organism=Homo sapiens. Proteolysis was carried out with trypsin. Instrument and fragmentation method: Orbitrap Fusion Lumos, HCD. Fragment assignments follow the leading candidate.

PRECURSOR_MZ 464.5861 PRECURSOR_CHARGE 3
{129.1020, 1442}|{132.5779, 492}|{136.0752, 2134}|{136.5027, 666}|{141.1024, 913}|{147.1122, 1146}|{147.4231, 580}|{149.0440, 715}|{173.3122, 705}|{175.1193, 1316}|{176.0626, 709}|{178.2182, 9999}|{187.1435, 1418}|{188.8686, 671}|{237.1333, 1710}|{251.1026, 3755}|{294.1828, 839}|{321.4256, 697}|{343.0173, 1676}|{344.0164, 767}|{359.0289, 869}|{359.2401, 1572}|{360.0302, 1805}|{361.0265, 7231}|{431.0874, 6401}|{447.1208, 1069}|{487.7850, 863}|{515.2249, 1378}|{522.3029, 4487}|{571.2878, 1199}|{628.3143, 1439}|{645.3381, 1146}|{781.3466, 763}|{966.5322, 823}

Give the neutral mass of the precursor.
1390.736 Da, from (m/z − 1.00728) × 3.

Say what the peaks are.
175.1193 is y1 +R, 359.2401 is y3 +AL, 522.3029 is y4 +Y, 237.1333 is b2 +VH, 515.2249 is b4 +YD, 628.3143 is b5 +L, 136.0752 is Y immonium

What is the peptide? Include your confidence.
VHYDLK[GG]YALR (99%)

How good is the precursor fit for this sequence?
Using the theoretical m/z of 464.5859, one obtains an error of +0.5 ppm.

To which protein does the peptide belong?
Vacuolar protein sorting-associated protein 18 homolog (VPS18, Q9P253), residues 693 to 702.

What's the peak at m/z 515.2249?
The signal at m/z 515.2249 corresponds to b4, namely the first 4 residues (VHYD), charge 1+.